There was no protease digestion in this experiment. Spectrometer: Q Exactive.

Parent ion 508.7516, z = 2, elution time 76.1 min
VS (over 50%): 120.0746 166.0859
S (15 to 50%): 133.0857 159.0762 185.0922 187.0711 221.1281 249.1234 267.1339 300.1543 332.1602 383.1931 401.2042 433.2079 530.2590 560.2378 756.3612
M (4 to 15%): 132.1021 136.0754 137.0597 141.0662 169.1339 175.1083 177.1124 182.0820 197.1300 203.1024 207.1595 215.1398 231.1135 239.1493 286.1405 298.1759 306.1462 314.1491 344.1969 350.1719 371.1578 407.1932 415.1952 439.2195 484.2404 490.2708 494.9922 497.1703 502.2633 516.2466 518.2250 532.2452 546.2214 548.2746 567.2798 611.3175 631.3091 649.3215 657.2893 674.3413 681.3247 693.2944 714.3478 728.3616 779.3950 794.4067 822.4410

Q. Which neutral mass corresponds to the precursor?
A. The calculation (m/z − 1.00728) × 2 returns 1015.489 Da.

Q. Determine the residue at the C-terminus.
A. Phenylalanine [F].

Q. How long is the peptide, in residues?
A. Its length is 9 residues.

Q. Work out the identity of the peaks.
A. y1 = 166.0859 | y2 = 267.1339 | b2 = 187.0711 | b3 = 300.1543 | b4 = 401.2042 | b5 = 548.2746 | b6 = 649.3215 | y2-18 = 249.1234 | y3-18 = 350.1719 | b4-18 = 383.1931 | b5-18 = 530.2590 | b6-18 = 631.3091 | a2 = 159.0762 | int. TT-28 = 175.1083 | int. TT-18 = 185.0922 | int. LT-18 = 197.1300 | int. TT = 203.1024 | int. LT = 215.1398

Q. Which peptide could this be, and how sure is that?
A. DALTFTTTF
Match probability: 99%